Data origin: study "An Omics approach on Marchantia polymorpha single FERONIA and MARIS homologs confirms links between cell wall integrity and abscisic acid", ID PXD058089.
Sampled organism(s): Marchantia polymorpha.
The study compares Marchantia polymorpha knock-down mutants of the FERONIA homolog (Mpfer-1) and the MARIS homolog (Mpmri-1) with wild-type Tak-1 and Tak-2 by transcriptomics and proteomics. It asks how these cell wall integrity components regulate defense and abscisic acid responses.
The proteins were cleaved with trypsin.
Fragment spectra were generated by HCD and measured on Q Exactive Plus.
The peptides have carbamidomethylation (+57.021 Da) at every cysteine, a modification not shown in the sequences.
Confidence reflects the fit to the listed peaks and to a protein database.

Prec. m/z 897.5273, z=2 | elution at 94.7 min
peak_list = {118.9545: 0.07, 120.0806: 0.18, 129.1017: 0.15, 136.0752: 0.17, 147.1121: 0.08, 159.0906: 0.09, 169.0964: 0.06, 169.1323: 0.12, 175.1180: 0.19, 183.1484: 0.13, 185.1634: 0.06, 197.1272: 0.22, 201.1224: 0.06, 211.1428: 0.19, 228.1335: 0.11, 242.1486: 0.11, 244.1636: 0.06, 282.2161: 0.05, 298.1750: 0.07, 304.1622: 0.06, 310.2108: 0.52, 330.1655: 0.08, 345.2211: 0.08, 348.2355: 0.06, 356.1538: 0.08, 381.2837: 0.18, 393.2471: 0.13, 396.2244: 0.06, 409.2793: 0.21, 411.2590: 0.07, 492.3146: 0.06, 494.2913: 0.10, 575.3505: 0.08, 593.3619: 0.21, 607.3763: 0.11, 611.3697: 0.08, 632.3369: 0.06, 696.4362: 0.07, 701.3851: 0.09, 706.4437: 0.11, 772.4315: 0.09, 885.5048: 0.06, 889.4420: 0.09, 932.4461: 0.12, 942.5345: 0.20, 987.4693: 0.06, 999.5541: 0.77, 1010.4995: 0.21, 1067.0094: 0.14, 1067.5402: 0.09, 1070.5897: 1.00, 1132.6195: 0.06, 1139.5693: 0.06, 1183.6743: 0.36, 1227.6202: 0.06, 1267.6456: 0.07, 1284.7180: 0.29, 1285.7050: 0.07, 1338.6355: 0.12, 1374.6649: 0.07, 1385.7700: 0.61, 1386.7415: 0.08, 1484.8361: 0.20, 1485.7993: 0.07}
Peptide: VPIVTTIAGGLANLEAVR (high, 99%)
Modifications: none; Formula: C80H140N22O24; Calculated monoisotopic mass: 1793.0411 Da; Precursor mass error: -0.6 ppm; Share of listed intensity explained: 66%; Bonds covered: 13 of 17; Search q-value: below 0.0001; Order not shown by the fragments: V1-P2, N13-E15, A16-V17
Identified fragments: a2 at 169.1323, y1 at 175.1180, int(PI-CO) at 183.1484, b2 at 197.1272, int(VT) at 201.1224, int(PI) at 211.1428, int(NL) at 228.1335, int(IAG) at 242.1486, a3 at 282.2161, b3 at 310.2108, y3 at 345.2211, a4 at 381.2837, b4 at 409.2793, int(PIVT) at 411.2590, b5-H2O at 492.3146, b6-H2O at 593.3619, b6 at 611.3697, y6 at 701.3851, b7-H2O at 706.4437, y7 at 772.4315, y8 at 885.5048, y9 at 942.5345, y10 at 999.5541, y11 at 1070.5897, y12 at 1183.6743, y13 at 1284.7180, y14 at 1385.7700, y15 at 1484.8361